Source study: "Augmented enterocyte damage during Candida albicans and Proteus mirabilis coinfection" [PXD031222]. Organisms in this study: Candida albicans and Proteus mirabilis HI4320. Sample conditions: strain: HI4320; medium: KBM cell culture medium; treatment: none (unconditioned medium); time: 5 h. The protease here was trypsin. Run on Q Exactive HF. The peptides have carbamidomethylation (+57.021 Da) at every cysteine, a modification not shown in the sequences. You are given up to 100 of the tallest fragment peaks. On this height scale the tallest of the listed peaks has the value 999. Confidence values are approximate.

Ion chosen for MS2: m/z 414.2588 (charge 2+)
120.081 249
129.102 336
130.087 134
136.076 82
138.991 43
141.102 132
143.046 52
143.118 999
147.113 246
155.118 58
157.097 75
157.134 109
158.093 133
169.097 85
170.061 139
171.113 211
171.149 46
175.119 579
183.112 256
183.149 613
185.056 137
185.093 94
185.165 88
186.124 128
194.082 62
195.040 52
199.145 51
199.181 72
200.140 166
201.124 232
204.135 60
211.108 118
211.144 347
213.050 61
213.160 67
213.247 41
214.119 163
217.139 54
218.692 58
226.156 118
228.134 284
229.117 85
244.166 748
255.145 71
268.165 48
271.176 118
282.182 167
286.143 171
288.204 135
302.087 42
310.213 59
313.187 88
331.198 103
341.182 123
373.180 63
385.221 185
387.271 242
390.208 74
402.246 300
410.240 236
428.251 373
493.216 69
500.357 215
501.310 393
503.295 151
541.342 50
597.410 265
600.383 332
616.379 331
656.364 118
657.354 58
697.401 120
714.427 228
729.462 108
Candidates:
* LNVVNLR | 0.99
Monoisotopic mass: 826.5025 Da; Mass error: +0.7 ppm; Explained intensity: 25%; Cleavages seen: 6 of 6; Protein match: Two-component system response regulator (Sigma-54 interacting regulator) (PMI1872, B4EZW0); Protein positions: 298-304; Organism: Proteus mirabilis; Order not fixed by the main ion series: none
Fragment annotation:
- y1-NH3, 158.093
- y1, 175.119
- a2, 200.140
- b2-NH3, 211.108
- b2, 228.134
- y2-NH3, 271.176
- y2, 288.204
- internal NVV, 313.187
- y3-NH3, 385.221
- y3, 402.246
- y4, 501.310
- y5, 600.383
- y6-NH3, 697.401
- y6, 714.427
Further peaks fit a co-eluting peptide: GLDIPSPK/2 at m/z 413.74, with y1 147.113, b2 171.113, y2 244.166, b3 286.143, y3 331.198, y4 428.251, y6 656.364